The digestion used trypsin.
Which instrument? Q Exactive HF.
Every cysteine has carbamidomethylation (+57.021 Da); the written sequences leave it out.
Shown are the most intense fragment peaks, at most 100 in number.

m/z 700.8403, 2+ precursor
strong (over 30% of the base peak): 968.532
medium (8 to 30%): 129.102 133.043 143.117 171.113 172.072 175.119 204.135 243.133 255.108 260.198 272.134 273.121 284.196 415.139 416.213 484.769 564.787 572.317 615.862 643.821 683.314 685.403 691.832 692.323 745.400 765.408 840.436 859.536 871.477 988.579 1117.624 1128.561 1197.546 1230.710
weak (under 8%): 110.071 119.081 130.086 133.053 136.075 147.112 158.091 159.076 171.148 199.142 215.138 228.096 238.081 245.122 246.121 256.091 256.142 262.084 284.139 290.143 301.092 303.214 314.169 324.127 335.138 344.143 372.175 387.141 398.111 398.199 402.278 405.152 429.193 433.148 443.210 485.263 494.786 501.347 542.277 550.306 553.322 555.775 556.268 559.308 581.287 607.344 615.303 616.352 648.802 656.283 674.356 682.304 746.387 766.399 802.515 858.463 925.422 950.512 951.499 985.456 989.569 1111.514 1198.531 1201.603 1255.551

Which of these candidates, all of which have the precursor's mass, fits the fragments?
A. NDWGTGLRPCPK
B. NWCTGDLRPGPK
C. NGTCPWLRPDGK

C, NGTCPWLRPDGK.

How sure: 0.99
What each peak is: y1 (147.112), y2 (204.135), y4 (416.213), y5 (572.317), y6 (685.403), y7 (871.477), y8 (968.532), y8^2 (484.769), y9 (1128.561), y9^2 (564.787), y10^2 (615.303), y11^2 (643.821), b2 (172.072), b3 (273.121), b4 (433.148), b8 (985.456), b10 (1197.546), y1-H2O (129.102), y1-NH3 (130.086), y4-H2O (398.199), y8-H2O (950.512), y8-NH3 (951.499), y9-NH3 (1111.514), y9-H2O^2 (555.775), y9-NH3^2 (556.268), b3-H2O (255.108), b3-NH3 (256.091), b4-H2O (415.139), a3 (245.122), a4 (405.152), p-H2O^2 (691.832), p-NH3^2 (692.323), internal GT (159.076), internal PW-CO (256.142), internal TC (262.084), internal PW (284.139), internal PWLR (553.322), internal PWLRPD (765.408), imm. C(cam) (133.043)